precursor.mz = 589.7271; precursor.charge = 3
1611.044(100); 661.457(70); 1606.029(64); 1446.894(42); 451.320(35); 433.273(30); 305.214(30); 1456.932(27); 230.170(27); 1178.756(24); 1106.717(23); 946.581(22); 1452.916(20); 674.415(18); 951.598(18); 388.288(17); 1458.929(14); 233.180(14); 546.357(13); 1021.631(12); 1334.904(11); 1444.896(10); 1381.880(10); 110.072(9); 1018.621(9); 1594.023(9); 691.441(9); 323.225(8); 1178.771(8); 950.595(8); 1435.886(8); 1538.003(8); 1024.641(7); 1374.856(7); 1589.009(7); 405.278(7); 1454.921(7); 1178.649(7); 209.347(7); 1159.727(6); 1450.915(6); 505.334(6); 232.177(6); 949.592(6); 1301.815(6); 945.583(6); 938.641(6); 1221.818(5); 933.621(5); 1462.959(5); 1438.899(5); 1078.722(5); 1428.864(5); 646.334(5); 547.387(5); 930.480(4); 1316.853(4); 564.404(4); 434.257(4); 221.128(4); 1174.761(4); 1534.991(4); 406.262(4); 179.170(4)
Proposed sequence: (tmtpro)-QLQK(tmtpro)PLK(tmtpro)
Chance of being right: 99%
Mods: a TMTpro tag on the N-terminus, a TMTpro tag on K4 and a TMTpro tag on K7
Chemical formula: C63[13C]21H146N14[15N]6O19
Cleavages seen: 6 of 6
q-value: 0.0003
Source protein: Ribosome quality control complex subunit NEMF (NEMF, A0A9F2KWQ3)
Protein positions: 445-451
Species: Python bivittatus
Observed mass: 1766.159 Da
Stretches of unproven order: none
Identified fragments: 661.457 y3, 451.320 y1, 433.273 b1, 305.214 tag ion, 1106.717 b4, 674.415 b3, 546.357 b2, 1334.904 y6, 405.278 a1, 1221.818 y5, 1078.722 a4, 547.387 y4++, 1316.853 b6, 564.404 y2

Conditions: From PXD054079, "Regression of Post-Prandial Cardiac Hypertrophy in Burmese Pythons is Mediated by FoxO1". organism=Python bivittatus. Sample conditions: material: heart ventricle tissue; mixed: pooled feeding timepoints (TMT multiplex). Digestion protease: trypsin. MS/MS acquired on Q Exactive HF-X. The peak lists were processed by MaxQuant, which moves fragments of known charge to their 1+ m/z.